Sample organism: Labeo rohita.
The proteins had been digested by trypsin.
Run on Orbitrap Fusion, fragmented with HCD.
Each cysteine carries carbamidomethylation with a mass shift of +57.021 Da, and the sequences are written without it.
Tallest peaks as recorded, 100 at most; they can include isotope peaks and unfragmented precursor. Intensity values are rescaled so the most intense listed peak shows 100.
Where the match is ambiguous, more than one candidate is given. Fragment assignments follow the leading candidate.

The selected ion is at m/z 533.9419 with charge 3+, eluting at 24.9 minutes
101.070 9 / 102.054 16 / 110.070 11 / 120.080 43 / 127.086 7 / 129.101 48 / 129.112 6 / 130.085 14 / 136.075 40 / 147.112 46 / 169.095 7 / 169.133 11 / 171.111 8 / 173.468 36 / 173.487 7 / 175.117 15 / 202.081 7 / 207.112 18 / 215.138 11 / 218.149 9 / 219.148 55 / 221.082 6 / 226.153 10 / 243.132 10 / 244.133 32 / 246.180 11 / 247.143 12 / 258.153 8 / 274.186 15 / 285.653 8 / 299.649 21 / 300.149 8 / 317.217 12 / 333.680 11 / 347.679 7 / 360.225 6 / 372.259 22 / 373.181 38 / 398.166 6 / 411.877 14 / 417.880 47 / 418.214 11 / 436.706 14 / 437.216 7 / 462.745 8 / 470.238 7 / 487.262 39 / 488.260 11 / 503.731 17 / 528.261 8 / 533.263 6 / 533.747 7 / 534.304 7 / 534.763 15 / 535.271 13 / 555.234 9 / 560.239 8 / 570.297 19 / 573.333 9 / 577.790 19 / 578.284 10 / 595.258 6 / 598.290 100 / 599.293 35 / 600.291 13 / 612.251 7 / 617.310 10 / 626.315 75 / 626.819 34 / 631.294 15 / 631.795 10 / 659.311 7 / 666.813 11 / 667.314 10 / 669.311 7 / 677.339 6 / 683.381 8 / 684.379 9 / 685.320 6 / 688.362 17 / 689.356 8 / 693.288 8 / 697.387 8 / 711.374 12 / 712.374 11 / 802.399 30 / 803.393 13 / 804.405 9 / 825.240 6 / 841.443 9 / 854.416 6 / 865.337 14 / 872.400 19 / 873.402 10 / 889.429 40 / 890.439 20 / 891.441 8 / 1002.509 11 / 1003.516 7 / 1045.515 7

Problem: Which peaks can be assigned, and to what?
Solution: 147.112 = y1, 246.180 = y2, 317.217 = y3, 573.333 = y5, 688.362 = y6, 802.399 = y7, 889.429 = y8, 1002.509 = y9, 258.153 = b2, 373.181 = b3, 470.238 = b4, 598.290 = b5, 299.649 = b5++, 711.374 = b6, 129.101 = y1-H2O, 130.085 = y1-NH3, 872.400 = y8-NH3, 436.706 = y8-NH3++, 347.679 = b6-NH3++, 669.311 = b12-NH3++, 570.297 = a5, 683.381 = a6, 528.261 = parent-NH3+++, 101.070 = Imm-Q, 129.112 = Imm-R, 300.149 = b5++ iso1, 599.293 = b5 iso1, 712.374 = b6 iso1, 873.402 = y8-NH3 iso1, 890.439 = y8 iso1, 891.441 = y8 iso2, 1003.516 = y9 iso1

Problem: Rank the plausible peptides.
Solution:
#1 TRDPQLSNDQQAVK (0.99)